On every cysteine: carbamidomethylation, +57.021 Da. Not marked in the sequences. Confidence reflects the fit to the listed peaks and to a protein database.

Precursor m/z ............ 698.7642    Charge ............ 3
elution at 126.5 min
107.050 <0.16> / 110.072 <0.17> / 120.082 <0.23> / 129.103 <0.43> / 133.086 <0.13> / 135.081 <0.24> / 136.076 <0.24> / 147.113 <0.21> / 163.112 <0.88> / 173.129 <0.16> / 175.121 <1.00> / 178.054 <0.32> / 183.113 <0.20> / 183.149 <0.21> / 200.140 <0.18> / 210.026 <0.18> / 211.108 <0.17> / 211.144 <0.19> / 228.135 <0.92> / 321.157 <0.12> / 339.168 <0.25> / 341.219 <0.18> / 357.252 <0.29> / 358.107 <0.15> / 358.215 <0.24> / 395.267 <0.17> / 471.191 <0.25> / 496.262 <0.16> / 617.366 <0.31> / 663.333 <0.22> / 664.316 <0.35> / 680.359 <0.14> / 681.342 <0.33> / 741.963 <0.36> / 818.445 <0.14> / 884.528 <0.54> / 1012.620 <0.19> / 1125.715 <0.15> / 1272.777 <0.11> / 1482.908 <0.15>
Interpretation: LNLVATPLFLKPGIPYPIK (high)
Matched intensity: 45%
Backbone bonds with an ion: 10 of 18
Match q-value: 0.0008
From protein: Complement C5 (C5, P01031)
Observed mass: 2093.271 Da
Order not fixed by the main ion series: L1-N2, V4-T6, P7-L8, P12-I14, P15-Y16, P17-I18
Peak annotations: 120.082 (immonium F) | 129.103 (y1-18) | 136.076 (immonium Y) | 147.113 (y1) | 200.140 (a2) | 211.108 (b2-17) | 228.135 (b2) | 341.219 (b3) | 357.252 (y3) | 358.215 (internal PLF) | 617.366 (y5) | 741.963 (y13^2) | 884.528 (y8) | 1012.620 (y9) | 1125.715 (y10) | 1272.777 (y11) | 1482.908 (y13)

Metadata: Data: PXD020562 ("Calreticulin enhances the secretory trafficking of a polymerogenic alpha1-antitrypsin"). The sample comes from Homo sapiens. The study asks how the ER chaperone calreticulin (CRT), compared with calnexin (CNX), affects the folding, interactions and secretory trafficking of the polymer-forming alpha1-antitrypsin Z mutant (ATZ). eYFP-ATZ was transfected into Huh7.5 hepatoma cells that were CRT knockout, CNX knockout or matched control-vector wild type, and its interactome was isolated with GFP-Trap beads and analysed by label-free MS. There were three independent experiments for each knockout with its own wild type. Sample details: strain: Huh7.5; material: hepatoma cells; treatment: transfected with eYFP-ATZ; extract: GFP-Trap pull-down of eYFP-ATZ. enzyme=trypsin. For these spectra the fragmentation method was HCD.